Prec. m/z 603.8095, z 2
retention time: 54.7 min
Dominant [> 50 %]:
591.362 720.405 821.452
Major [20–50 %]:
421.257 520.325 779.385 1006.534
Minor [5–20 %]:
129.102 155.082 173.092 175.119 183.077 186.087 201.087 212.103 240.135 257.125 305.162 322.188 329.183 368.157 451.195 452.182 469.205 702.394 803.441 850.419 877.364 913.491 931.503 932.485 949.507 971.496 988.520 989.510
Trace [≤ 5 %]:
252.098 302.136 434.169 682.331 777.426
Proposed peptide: EAGQTEAVVFR (prob. 0.99)
Mods: none
Chemical formula: C52H83N15O18
Calculated monoisotopic mass: 1205.6041 Da
Precursor error: +0.3 ppm
Explained intensity: 80%
Measured neutral mass: 1205.604 Da
Assignments: a(2) (173.092); y(1) (175.119); b(2)-H2O (183.077); internal GQ (186.087); b(2) (201.087); internal AGQ (257.125); internal TEA (302.136); y(2)-NH3 (305.162); y(2) (322.188); b(4)-H2O (368.157); y(3) (421.257); b(5)-H2O (469.205); y(4) (520.325); y(5) (591.362); y(6)-H2O (702.394); y(6) (720.405); y(7)-H2O (803.441); y(7) (821.452); y(8)-H2O (931.503); y(8)-NH3 (932.485); y(8) (949.507); y(9)-H2O (988.520); y(9)-NH3 (989.510); y(9) (1006.534)

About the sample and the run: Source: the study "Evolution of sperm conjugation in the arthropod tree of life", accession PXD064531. Digestion of the proteins employed trypsin. The data come from Orbitrap Fusion Lumos.